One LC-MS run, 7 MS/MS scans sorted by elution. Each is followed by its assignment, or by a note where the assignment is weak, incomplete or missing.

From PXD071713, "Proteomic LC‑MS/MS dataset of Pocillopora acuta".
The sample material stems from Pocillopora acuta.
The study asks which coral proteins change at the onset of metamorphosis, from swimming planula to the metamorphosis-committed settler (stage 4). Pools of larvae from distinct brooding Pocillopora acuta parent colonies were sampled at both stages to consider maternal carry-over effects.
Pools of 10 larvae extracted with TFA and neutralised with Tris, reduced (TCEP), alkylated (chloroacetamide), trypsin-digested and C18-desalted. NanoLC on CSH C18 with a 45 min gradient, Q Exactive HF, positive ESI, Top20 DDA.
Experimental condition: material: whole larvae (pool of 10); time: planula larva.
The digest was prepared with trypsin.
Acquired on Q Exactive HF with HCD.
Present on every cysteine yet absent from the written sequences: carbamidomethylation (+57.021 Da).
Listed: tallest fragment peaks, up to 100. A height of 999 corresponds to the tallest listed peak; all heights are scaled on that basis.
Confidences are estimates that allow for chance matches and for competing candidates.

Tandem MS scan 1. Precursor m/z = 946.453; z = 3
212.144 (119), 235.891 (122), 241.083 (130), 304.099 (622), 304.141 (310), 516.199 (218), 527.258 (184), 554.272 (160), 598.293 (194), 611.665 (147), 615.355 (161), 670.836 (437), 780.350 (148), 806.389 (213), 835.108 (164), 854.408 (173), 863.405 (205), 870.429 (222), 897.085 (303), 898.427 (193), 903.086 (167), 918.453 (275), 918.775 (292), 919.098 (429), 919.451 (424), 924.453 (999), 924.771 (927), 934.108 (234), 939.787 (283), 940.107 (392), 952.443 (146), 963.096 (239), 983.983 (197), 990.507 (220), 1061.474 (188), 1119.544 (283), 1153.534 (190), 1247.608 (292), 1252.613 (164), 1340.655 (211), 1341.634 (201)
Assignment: ERDDQLLM(ox)AENEKQEALHAAHNEK with an M+2 precursor (85%)
Matched intensity: 20%
Neutral mass: 2836.337 Da (M+2 peak)
Order not fixed by the main ion series: E1-D4, Q5-L7, M8-K13, A16-L17, H18-A19, H21-K24
Fragment matches:
940.107: precursor-NH3(3+)
1247.608: y11
1119.544: y10
870.429: b7
990.507: y9
516.199: b4
806.389: y7
598.293: y5
527.258: y4

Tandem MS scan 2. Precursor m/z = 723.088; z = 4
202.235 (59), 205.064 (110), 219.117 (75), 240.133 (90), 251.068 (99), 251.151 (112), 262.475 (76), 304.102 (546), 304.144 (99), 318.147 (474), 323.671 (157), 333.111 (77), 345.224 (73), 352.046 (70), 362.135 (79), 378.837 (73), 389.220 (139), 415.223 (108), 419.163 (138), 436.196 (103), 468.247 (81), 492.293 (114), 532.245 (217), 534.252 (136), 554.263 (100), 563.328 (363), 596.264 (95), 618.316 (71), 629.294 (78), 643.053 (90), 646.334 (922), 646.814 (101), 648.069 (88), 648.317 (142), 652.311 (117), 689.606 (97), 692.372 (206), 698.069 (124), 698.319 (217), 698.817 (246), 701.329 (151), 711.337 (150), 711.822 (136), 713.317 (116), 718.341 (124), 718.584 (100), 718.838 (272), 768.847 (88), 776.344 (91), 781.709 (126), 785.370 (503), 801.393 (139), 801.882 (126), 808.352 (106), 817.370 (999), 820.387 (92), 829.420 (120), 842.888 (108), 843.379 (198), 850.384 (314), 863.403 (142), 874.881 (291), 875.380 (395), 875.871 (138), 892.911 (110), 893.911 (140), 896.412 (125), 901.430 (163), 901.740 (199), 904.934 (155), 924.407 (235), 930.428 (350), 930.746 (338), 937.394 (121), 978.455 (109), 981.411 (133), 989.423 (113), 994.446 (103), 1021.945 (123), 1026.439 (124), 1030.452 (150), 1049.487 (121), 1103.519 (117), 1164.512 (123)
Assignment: VSDEDHYKKGEHNLEYDHEAFLGR with an M+1 precursor (99%)
Matched intensity: 23%
Neutral mass: 2888.323 Da (M+1 peak)
Order not fixed by the main ion series: D3-D5, Y7-K9, G10-E11, N13-E15, Y16-D17, L22-R24
Fragment matches:
563.328: y5
930.428: y23(3+)
718.838: precursor-NH3(4+) isotope
698.319: y23(4+) isotope
692.372: y6
901.430: y22(3+)
1030.452: b17(2+)
893.911: y15(2+)
534.252: y13(3+)
781.709: y19(3+)
698.069: y23(4+)
718.341: precursor-H2O(4+)
1021.945: b17-NH3(2+)
829.420: y7
1103.519: y18(2+)
713.317: b12(2+)
492.293: y4
415.223: y7(2+)
554.263: y9(2+)
718.584: precursor-NH3(4+)
345.224: y3

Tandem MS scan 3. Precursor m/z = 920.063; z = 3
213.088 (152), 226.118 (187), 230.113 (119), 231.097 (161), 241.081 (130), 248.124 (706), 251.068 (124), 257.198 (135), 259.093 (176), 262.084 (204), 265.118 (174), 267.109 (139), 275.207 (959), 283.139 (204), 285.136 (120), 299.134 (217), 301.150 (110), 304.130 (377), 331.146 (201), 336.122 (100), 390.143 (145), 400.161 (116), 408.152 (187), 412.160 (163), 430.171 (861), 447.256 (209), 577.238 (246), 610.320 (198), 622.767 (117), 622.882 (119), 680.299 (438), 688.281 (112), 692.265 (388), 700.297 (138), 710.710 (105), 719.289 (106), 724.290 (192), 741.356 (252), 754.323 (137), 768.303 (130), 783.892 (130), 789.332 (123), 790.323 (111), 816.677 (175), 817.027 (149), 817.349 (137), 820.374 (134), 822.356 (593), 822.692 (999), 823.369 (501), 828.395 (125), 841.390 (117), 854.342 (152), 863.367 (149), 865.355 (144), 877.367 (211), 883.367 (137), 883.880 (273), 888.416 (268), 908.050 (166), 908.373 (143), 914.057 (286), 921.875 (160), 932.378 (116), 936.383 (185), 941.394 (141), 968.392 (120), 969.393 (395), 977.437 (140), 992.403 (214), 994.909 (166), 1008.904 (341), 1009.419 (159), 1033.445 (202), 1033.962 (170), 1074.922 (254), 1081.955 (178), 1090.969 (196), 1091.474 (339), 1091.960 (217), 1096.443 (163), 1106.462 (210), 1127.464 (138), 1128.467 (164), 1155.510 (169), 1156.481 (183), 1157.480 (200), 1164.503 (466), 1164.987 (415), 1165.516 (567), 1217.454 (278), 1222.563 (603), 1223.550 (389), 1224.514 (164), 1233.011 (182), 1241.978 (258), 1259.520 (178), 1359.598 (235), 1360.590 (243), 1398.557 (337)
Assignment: YEHFDKGDYQDHGNYFMYGDKK with an M+1 precursor (99%)
Matched intensity: 53%
Neutral mass: 2757.167 Da (M+1 peak)
Order not fixed by the main ion series: Y1-E2, Y9-D11, N14-Y15, G19-D20
Fragment matches:
822.692: y20(3+) isotope
275.207: y2
430.171: b3
1222.563: y10
822.356: y20(3+)
1165.516: y9
1164.503: y19(2+)
680.299: y11(2+)
969.393: y16(2+)
692.265: b5
1008.904: b16(2+)
1091.474: y18(2+) isotope
1398.557: b11
914.057: precursor-NH3(3+)
888.416: y7
1241.978: b20(2+)
741.356: y6
577.238: b4
1360.590: y11 isotope
1359.598: y11
992.403: b8
877.367: b7
447.256: y4
1033.445: y17(2+)
610.320: y5
1090.969: y18(2+)
1233.011: y20(2+)
1081.955: y18-H2O(2+)
265.118: a2
1155.510: y19-H2O(2+)
1224.514: y20-NH3(2+)
412.160: b3-H2O
267.109: int EH
883.367: y14(2+)
257.198: y2-H2O
820.374: b6
768.303: b12(2+)
932.378: y15-NH3(2+)
400.161: int HFD
301.150: int DKG

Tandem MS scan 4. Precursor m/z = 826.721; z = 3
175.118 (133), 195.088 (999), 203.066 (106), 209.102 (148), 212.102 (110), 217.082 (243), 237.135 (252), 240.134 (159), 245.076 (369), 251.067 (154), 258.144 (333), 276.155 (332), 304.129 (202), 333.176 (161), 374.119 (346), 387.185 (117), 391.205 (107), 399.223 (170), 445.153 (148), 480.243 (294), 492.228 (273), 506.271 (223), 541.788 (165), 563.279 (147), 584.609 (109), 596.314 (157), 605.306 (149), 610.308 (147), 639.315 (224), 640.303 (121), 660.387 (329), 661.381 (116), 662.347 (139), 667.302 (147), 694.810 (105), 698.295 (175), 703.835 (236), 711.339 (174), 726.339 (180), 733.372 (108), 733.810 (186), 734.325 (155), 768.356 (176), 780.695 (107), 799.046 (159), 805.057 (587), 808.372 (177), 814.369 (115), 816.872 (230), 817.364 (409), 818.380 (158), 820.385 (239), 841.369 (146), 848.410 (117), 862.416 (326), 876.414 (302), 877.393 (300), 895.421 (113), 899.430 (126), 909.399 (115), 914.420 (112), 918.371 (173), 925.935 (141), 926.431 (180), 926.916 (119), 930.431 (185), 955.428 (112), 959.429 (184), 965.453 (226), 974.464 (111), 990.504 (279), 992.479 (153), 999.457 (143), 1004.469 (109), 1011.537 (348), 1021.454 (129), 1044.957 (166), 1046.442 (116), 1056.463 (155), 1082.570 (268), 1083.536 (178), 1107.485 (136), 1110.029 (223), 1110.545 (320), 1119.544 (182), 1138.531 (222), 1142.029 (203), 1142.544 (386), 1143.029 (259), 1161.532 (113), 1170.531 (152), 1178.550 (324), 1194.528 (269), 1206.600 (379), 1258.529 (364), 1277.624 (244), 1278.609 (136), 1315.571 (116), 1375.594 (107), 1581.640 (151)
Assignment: HGPVGLVHVDAHSDTNDVM(ox)FGEK with an M+1 precursor (99%)
Matched intensity: 44%
Neutral mass: 2477.141 Da (M+1 peak)
Order not fixed by the main ion series: P3-V4, G5-V7, S13-D14, E22-K23
Fragment matches:
195.088: b2
805.057: precursor-CH4SO(3+)
1258.529: y11
1011.537: b10
258.144: y2-H2O
276.155: y2
660.387: b7
876.414: b17(2+)
877.393: y16-CH4SO(2+)
480.243: y4
1194.528: y11-CH4SO
1082.570: b11
820.385: precursor-H2O(3+)
1110.029: y21-CH4SO(2+)
506.271: b10(2+)
1142.029: y21(2+)
733.810: y13(2+)
726.339: y6
926.431: b18(2+) isotope
698.295: y12(2+)
711.339: b14(2+)
399.223: b8(2+)
541.788: b11(2+)
333.176: y3
1056.463: y9
1170.531: y22(2+)
1581.640: y14
563.279: y5-CH4SO
610.308: b12(2+)
841.369: y7
999.457: b19(2+)
925.935: b18(2+)
662.347: y6-CH4SO
1107.485: y10-CH4SO
909.399: y16(2+)
1161.532: y22-H2O(2+)
955.428: y8
391.205: b4
780.695: y22(3+)

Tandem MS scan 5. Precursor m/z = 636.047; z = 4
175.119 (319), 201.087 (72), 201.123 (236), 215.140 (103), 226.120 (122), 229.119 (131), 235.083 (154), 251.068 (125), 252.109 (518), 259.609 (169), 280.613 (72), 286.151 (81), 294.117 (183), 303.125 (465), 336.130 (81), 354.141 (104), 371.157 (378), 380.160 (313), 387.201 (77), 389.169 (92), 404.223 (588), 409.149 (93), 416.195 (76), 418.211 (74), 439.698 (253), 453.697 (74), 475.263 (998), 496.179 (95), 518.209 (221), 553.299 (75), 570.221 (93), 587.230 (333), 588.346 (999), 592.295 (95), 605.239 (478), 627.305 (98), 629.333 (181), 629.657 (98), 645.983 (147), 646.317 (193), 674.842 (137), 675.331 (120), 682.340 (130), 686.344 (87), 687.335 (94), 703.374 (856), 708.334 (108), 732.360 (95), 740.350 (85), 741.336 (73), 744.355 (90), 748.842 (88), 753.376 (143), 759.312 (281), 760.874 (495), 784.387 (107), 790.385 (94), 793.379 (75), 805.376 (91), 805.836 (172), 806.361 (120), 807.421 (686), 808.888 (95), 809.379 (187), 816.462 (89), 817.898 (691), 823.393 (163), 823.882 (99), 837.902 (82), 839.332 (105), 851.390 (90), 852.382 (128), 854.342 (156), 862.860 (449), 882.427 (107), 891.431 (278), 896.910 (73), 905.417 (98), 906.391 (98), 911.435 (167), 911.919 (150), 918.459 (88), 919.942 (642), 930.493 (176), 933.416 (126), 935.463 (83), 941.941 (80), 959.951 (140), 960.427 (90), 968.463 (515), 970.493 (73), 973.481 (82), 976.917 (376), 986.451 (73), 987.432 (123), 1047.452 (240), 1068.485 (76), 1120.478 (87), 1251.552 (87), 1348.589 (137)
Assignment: HNHESPGFNGDRFDNLDLATQR with an M+1 precursor (99%)
Matched intensity: 70%
Neutral mass: 2540.159 Da (M+1 peak)
Order not fixed by the main ion series: H1-N2, F13-D14, T20-Q21
Fragment matches:
588.346: y5
475.263: y4
703.374: y6
817.898: y14(2+)
919.942: y16(2+)
404.223: y3
252.109: b2
968.463: y17(2+)
760.874: y13(2+)
605.239: b5
303.125: b5(2+)
862.860: b15(2+)
371.157: b3-H2O
976.917: b17(2+)
587.230: b5-H2O
175.119: y1
380.160: b7(2+)
759.312: b7
891.431: y15(2+)
201.123: int LD-CO
518.209: b4
646.317: y17(3+) isotope
809.379: y14-NH3(2+)
294.117: b5-H2O(2+)
930.493: y8
805.836: b14(2+)
259.609: b4(2+)
911.435: y16-NH3(2+)
854.342: b15-NH3(2+)
235.083: b2-NH3
645.983: y17(3+)
959.951: y17-NH3(2+)
674.842: y11(2+)
1348.589: b12
229.119: int LD
882.427: y15-H2O(2+)
354.141: int HES
906.391: b8
732.360: y12(2+)
808.888: y14-H2O(2+)
389.169: b3
816.462: y7
686.344: y6-NH3
336.130: int HES-H2O
286.151: y2-NH3
387.201: y3-NH3
416.195: int PGFN
453.697: b8(2+)

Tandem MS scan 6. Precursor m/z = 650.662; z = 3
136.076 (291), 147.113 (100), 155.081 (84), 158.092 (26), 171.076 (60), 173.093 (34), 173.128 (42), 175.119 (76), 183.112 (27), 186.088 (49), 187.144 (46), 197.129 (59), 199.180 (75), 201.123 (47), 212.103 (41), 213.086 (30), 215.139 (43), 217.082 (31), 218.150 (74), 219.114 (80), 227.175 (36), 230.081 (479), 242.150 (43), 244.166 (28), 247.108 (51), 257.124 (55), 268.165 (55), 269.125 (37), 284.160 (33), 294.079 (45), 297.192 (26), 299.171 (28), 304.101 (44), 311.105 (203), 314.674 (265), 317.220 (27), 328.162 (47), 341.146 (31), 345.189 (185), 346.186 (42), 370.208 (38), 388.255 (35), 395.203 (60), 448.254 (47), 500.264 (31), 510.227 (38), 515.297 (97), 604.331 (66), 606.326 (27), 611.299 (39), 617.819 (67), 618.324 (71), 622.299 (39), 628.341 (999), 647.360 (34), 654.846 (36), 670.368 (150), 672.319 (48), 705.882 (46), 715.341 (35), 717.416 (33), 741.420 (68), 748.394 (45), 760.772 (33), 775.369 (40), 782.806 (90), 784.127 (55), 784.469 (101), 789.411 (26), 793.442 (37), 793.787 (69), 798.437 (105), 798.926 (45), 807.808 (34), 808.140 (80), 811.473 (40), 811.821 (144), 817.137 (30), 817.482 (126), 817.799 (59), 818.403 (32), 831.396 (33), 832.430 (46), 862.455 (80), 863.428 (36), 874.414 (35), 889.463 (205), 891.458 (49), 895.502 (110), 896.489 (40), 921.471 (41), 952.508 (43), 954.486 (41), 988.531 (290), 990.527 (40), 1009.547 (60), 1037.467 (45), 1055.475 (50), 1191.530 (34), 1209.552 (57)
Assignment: GAIGASGGSGPEGGPGLP(ox)GLP(ox)GR (75%)
Neutral mass: 1948.964 Da
Fragment matches:
628.341: y6
314.674: y6(2+)
345.189: y3
895.502: y9
798.437: y8
515.297: y5
175.119: y1
618.324: y13(2+)
741.420: y7
1009.547: y11
1209.552: b16
268.165: int PGL
1055.475: b14
328.162: y3-NH3
448.254: y9(2+)
1037.467: b14-H2O
242.150: b3
952.508: y10
212.103: int GGP
370.208: b5
269.125: int GGPG
715.341: b10
1191.530: b16-H2O
284.160: int GLP(ox)
341.146: int GPEG
299.171: b4
158.092: y1-NH3

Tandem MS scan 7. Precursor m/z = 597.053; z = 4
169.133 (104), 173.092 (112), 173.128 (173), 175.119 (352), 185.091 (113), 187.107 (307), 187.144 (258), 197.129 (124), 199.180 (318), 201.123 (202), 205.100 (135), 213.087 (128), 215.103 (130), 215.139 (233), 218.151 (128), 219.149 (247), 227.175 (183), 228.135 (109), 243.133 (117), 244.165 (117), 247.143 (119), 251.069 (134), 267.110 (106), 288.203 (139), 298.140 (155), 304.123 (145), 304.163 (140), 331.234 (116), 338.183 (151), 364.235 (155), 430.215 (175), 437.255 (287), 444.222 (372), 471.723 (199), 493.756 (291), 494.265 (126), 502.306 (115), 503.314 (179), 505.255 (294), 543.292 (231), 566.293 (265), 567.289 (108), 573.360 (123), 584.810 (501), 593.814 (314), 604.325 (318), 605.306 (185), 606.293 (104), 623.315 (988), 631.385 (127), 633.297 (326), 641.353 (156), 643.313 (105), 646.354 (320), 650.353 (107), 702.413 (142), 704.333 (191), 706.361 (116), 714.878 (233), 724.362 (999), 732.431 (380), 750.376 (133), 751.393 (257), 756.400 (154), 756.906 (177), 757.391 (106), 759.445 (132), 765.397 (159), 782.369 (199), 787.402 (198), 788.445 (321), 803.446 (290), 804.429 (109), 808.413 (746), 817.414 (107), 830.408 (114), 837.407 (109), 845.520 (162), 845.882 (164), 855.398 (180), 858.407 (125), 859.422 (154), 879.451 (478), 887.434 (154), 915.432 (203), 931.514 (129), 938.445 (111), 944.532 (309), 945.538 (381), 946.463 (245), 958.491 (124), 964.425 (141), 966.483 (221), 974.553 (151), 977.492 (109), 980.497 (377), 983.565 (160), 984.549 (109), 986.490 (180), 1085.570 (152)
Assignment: ILHEAEGHVVTLETMTGEVYR with an M+1 precursor (99%)
Matched intensity: 37%
Neutral mass: 2384.183 Da (M+1 peak)
Order not fixed by the main ion series: A5-G7
Fragment matches:
724.362: y6
623.315: y5
584.810: b11-H2O(2+)
444.222: b8(2+)
175.119: y1
199.180: a2
593.814: b11(2+)
493.756: b9(2+)
437.255: y3
566.293: y4
946.463: y17(2+)
714.878: b13(2+)
543.292: b10(2+)
605.306: y5-H2O
227.175: b2
855.398: y7
756.906: b14-H2O(2+) isotope
765.397: b14(2+)
641.353: b12-H2O(2+)
364.235: b3
756.400: b14-H2O(2+)
887.434: b8
1085.570: b10
338.183: y2
750.376: b7
247.143: b4(2+)
706.361: y6-H2O
938.445: y8-H2O
650.353: b12(2+)
606.293: y5-NH3